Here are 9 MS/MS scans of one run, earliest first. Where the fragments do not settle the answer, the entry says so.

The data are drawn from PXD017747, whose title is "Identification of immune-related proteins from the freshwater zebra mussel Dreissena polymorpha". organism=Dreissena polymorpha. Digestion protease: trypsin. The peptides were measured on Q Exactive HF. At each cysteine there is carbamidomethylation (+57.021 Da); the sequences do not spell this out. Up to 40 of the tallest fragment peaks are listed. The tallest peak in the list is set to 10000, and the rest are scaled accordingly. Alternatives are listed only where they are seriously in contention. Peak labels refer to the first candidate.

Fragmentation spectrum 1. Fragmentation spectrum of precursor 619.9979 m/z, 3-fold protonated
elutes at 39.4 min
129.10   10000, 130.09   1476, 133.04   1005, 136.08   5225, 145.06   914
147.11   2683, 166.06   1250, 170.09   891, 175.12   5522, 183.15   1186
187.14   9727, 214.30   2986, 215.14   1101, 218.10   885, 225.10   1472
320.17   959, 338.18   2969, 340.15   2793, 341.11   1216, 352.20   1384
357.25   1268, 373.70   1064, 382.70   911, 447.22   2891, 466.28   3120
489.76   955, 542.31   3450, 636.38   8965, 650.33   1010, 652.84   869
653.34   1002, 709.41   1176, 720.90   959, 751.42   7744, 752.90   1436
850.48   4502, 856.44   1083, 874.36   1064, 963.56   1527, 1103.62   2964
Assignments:
- y1 +R, 175.12
- y2 +Y, 338.18
- y3 +K, 466.28
- y5 +GL, 636.38
- y6 +D, 751.42
- y7 +V, 850.48
- y8 +I, 963.56
- y11²⁺ +HGM(+15.99), 652.84
- y13²⁺ +SI, 752.90
- b2 +TL, 215.14
- b3 +H, 352.20
- b7²⁺, 373.70
- b8²⁺ +M(+15.99), 447.22
- y2-H2O, 320.17
- y10-CH4SO, 1103.62
- y13-CH4SO²⁺, 720.90
- a2, 187.14
- int(HS), 225.10
- imm Y, 136.08
- y11²⁺ 13C, 653.34
Shortlist:
  TLHSIHGM(+15.99)IVDGLKYR picked at isotope +2 (0.90)
Calculated mass: 1854.9774 Da
Matched intensity: 63%

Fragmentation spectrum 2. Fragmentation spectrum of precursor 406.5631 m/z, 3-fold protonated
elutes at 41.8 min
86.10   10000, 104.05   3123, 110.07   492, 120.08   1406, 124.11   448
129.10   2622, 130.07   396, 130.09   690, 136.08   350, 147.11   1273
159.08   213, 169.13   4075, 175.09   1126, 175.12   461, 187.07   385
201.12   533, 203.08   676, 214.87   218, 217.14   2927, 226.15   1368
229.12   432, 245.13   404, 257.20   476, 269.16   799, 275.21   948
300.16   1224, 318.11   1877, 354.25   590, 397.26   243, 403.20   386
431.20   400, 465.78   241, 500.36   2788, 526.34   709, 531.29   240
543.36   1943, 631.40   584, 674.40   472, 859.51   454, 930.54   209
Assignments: none made
Shortlist: unknown

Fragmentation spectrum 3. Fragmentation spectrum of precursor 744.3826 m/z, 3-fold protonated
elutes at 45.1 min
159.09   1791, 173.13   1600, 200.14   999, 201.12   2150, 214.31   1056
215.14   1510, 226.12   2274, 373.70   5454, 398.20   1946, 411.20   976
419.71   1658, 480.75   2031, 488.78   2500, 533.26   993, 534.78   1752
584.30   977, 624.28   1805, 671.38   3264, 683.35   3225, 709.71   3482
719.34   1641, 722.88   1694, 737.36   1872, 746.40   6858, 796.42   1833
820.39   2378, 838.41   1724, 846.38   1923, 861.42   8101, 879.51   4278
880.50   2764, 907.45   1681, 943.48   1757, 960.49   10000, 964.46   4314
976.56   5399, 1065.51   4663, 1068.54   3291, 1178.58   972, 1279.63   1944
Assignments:
- y8, 907.45
- y9 +G, 964.46
- y10 +T, 1065.51
- y10²⁺, 533.26
- y11 +L, 1178.58
- y12 +T, 1279.63
- b6, 624.28
- b7 +L, 737.36
- b8 +T, 838.41
- b8²⁺, 419.71
- b7-H2O, 719.34
- b8-H2O, 820.39
Shortlist:
  HGDVNTLTITLTGGGQTCTRK picked at isotope +1 (0.90)
Calculated mass: 2229.1172 Da
Matched intensity: 23%

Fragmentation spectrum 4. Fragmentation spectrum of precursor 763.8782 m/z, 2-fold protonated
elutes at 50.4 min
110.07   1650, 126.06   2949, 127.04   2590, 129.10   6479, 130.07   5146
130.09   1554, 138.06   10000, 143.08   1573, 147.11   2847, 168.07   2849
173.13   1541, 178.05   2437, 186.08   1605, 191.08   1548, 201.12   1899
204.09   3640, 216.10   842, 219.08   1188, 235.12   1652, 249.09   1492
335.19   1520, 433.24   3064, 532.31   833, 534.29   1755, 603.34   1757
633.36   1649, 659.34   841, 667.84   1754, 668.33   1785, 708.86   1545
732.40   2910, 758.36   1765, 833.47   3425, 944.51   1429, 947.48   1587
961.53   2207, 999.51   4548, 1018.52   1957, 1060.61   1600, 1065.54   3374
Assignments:
- y1 +K, 147.11
- y4 +TNA, 433.24
- y5 +V, 532.31
- y6 +A, 603.34
- y11, 1065.54
- b2 +IS, 201.12
- y1-H2O, 129.10
- y1-NH3, 130.09
- y7-H2O, 732.40
- a2, 173.13
Shortlist:
  ISMEGGSNFAVTNAK picked at isotope +1 (0.85)
Calculated mass: 1524.7242 Da
Matched intensity: 27%

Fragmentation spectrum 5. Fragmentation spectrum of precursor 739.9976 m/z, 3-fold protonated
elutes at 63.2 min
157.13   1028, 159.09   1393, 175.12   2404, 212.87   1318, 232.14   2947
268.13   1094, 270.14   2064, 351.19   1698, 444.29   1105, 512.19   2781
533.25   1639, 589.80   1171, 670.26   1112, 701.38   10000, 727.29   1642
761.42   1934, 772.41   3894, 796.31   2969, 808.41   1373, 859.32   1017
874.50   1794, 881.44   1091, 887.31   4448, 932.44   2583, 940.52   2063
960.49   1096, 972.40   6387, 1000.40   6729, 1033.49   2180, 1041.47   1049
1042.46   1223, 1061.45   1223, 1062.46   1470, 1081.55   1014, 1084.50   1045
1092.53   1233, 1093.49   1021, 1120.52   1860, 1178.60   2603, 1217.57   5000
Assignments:
- y1 +R, 175.12
- y2 +G, 232.14
- y8, 881.44
- y9 +C, 1041.47
- b9, 1061.45
- y9 13C, 1042.46
- b9 13C, 1062.46
Shortlist:
  RCTPTACVDICFACSIAGR picked at isotope +3 (0.65)

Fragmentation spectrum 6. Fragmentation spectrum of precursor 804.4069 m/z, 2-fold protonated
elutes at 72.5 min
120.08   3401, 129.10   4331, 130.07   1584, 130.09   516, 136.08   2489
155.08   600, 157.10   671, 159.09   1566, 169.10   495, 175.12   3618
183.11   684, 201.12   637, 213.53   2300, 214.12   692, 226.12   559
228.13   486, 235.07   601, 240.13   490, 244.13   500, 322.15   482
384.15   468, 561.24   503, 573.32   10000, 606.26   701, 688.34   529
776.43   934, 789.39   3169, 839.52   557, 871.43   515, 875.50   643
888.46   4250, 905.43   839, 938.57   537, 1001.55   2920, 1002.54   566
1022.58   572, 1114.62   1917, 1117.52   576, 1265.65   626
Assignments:
- y1 +R, 175.12
- y5, 573.32
- y6 +D, 688.34
- y7 +T, 789.39
- y8 +V, 888.46
- y9 +L, 1001.55
- y10 +L, 1114.62
- b6, 606.26
- y8-NH3, 871.43
- int(VT-H2O), 183.11
- int(VT), 201.12
- int(SM(+15.99)), 235.07
Shortlist:
  SGNSM(+15.99)LLVTDPLGMR picked at isotope +1 (0.99)
Calculated mass: 1605.7855 Da
Matched intensity: 51%

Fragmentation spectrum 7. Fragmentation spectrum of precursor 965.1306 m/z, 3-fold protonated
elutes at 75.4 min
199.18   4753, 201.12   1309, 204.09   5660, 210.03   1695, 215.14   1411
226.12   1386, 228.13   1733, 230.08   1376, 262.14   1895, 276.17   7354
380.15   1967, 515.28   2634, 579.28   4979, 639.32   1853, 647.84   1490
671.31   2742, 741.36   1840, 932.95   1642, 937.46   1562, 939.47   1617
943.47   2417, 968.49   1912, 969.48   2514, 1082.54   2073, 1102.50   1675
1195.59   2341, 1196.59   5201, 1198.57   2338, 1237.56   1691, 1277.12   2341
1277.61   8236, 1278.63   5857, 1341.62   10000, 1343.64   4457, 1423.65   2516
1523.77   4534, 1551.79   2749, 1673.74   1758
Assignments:
- y2 +DK, 262.14
- y5 +GM(+15.99)L, 579.28
- y12, 1341.62
- y12²⁺, 671.31
- b7, 741.36
- b9 +LN, 968.49
- b11 +LN, 1195.59
- b12²⁺ +V, 647.84
- b15 +EGA, 1551.79
- y5-CH4SO, 515.28
- b12-NH3²⁺, 639.32
- a15, 1523.77
- parent-CH4SO³⁺, 943.47
- int(GAP), 226.12
- b9 13C, 969.48
Shortlist:
  EARPGTELNLNVEGAPGSTCFIGM(+15.99)LDK picked at isotope +1 (0.45)
  EARPGTELNLN(+0.98)VEGAPGSTCFIGM(+15.99)LDK (0.25)
  EARPGTELN(+0.98)LNVEGAPGSTCFIGM(+15.99)LDK (0.10)

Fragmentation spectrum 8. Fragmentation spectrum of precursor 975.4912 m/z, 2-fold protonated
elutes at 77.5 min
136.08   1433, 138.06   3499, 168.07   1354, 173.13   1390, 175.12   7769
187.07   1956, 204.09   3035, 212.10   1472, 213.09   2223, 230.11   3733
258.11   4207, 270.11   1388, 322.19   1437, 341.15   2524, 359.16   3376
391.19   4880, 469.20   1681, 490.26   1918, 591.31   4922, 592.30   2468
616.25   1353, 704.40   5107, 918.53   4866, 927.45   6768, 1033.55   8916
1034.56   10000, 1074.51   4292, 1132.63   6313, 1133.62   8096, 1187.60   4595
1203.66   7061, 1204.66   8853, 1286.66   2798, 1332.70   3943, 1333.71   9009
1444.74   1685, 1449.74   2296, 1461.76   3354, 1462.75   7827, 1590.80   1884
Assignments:
- y1 +R, 175.12
- y2 +F, 322.19
- y8, 927.45
- y9 +F, 1074.51
- y10 +L, 1187.60
- y11 +V, 1286.66
- y12 +Y, 1449.74
- imm Y, 136.08
Shortlist:
  GLPTMYVLFPGEQHGFR picked at isotope +1 (0.90)
Calculated mass: 1947.9665 Da
Matched intensity: 19%

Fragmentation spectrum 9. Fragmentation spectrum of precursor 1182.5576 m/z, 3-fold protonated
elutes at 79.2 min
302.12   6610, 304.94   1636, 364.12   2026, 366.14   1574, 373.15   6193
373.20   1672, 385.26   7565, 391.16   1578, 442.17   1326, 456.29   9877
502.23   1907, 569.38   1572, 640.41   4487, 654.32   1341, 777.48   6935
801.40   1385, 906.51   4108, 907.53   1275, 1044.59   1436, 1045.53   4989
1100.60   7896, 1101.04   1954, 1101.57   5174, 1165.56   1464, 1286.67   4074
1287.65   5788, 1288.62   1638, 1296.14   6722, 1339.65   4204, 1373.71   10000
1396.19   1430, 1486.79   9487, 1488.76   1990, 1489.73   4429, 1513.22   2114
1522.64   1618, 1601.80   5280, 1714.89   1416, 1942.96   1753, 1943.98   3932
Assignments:
- y3 +PLR, 385.26
- y4 +A, 456.29
- y5 +I, 569.38
- y6 +A, 640.41
- y7 +H, 777.48
- y8 +E, 906.51
- y10 +GH, 1100.60
- y11 +W, 1286.67
- y12 +S, 1373.71
- y13 +I, 1486.79
- y14 +D, 1601.80
- y14²⁺, 801.40
- y15 +L, 1714.89
- y17 +NN, 1942.96
- y18²⁺ +F, 1045.53
- y22²⁺, 1296.14
- y23²⁺ +S, 1339.65
- b4, 391.16
- y19-NH3²⁺, 1101.04
- y20-NH3²⁺, 1165.56
- y22-NH3²⁺, 1287.65
- b3-H2O, 302.12
- b4-H2O, 373.15
- int(SM(+15.99)E), 364.12
- int(STAL), 373.20
- int(PFEQ), 502.23
Shortlist:
  MSTALSM(+15.99)ESPFEQFNNLDISWGHEHAIAPLR picked at isotope +1 (0.98)
Calculated mass: 3543.6551 Da
Matched intensity: 80%